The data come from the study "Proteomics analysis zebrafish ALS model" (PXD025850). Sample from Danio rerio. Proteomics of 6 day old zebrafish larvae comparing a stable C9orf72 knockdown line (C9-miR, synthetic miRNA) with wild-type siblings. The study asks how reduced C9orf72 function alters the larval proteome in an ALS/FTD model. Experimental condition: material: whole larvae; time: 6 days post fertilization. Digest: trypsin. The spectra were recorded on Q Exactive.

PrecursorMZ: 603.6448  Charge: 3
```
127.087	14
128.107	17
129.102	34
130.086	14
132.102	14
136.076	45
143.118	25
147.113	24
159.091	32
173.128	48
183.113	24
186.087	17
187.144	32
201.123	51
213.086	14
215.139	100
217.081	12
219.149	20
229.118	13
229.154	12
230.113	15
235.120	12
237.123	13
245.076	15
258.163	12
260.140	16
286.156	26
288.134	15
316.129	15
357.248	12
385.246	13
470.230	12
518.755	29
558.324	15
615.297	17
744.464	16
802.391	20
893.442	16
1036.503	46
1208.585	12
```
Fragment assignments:
147.113: y1+
357.248: y3+
558.324: y6+
802.391: y8+
470.230: y9++
1036.503: y10+
518.755: y10++
1208.585: y12+
201.123: b2+
129.102: y1-H2O+
130.086: y1-NH3+
183.113: b2-H2O+
173.128: a2+
159.091: imm. W
Peptide matches:
1. VTLTWTAPHEDGGSPIK [very high]
Elemental formula: C81H125N21O26 | Share of listed intensity explained: 41% | Cleavages seen: 8 of 16 | Protein: Titin isoform X1 (ttn.1, A0AC58GHJ4) | Precursor neutral mass: 1807.913 Da | Order not shown by the fragments: V1-T2, L3-W5, T6-A7, E10-D11, G12-S14, P15-I16